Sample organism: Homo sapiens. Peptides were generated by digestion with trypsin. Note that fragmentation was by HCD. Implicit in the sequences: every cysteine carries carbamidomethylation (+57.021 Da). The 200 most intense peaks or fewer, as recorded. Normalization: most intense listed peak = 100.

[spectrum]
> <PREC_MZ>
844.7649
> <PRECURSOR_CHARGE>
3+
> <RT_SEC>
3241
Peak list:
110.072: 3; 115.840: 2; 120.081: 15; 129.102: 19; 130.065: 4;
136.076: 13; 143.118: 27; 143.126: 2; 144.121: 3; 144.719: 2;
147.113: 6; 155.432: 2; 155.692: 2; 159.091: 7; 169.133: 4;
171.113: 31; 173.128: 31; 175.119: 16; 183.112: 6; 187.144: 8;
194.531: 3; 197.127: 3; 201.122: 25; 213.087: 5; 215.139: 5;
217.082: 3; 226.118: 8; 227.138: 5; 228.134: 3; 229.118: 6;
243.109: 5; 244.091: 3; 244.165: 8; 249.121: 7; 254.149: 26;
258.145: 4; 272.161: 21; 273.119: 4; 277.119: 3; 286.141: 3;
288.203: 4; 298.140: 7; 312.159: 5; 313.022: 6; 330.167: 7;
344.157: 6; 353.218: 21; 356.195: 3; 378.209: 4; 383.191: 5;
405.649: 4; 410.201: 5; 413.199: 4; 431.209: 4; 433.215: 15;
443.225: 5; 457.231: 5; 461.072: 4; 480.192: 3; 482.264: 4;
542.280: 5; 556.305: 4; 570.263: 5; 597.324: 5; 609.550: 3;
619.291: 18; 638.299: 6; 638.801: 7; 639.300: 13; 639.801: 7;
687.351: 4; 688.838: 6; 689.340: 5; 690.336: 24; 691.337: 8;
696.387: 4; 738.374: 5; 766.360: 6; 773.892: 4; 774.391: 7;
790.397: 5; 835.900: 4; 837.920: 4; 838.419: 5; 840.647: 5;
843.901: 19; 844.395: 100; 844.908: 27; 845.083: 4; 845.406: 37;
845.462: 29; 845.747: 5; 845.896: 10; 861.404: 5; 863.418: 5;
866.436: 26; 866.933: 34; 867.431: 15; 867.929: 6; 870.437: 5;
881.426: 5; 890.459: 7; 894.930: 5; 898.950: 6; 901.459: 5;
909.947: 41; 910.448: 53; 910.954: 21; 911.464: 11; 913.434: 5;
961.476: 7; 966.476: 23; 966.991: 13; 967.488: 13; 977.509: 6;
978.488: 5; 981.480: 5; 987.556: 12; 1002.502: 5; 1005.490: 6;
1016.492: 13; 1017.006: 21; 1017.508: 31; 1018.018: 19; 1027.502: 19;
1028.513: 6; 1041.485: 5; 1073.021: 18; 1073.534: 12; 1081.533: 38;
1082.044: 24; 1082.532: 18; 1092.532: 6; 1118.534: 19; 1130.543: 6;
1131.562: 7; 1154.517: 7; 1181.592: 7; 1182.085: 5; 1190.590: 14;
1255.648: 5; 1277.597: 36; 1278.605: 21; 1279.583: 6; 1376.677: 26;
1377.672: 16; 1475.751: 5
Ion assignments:
175.119  y1 +R
433.215  y4 +SNG
619.291  y5 +W
690.336  y6 +A
890.459  y8 +TV
1027.502  y9 +H
1190.590  y10 +Y
1277.597  y11 +S
639.300  y11++
1376.677  y12 +V
688.838  y12++
1475.751  y13 +V
738.374  y13++
773.892  y14++ +A
837.920  y15++ +Q
866.436  y16++ +G
909.947  y17++ +S
966.476  y18++ +L
1017.006  y19++ +T
1081.533  y20++ +E
1181.592  y22++ +TV
171.113  b2 +AV
272.161  b3 +T
1073.021  y20-NH3++
254.149  b3-H2O
353.218  b4-H2O
482.264  b5-H2O
696.387  b7-H2O
143.118  a2
244.165  a3
173.128  internal VT-CO
183.112  internal VT-H2O
187.144  internal TL-CO
197.127  internal TL-H2O
201.122  internal VT
215.139  internal TL
229.118  internal VE
258.145  internal LSG
273.119  internal SGQ
330.167  internal TVE
344.157  internal SGQA
356.195  internal GQAV
110.072  imm H
136.076  imm Y
159.091  imm W
144.121  a2 iso1
639.801  y11++ iso1
689.340  y12++ iso1
691.337  y6 iso1
774.391  y14++ iso1
838.419  y15++ iso1
866.933  y16++ iso1
867.431  y16++ iso2
867.929  y16++ iso3
910.448  y17++ iso1
910.954  y17++ iso2
911.464  y17++ iso3
1017.508  y19++ iso1
1018.018  y19++ iso2
1028.513  y9 iso1
1082.044  y20++ iso1
1182.085  y22++ iso1
1278.605  y11 iso1
1377.672  y12 iso1
Putative IDs:
* AVTVETLSGQAVVSYHTVAWSNGR: firm, 99%
Formula: C111H174N32O36 | Bond coverage: 19 of 23 | Stretches of unproven order: A1-V2, T17-V18, S21-G23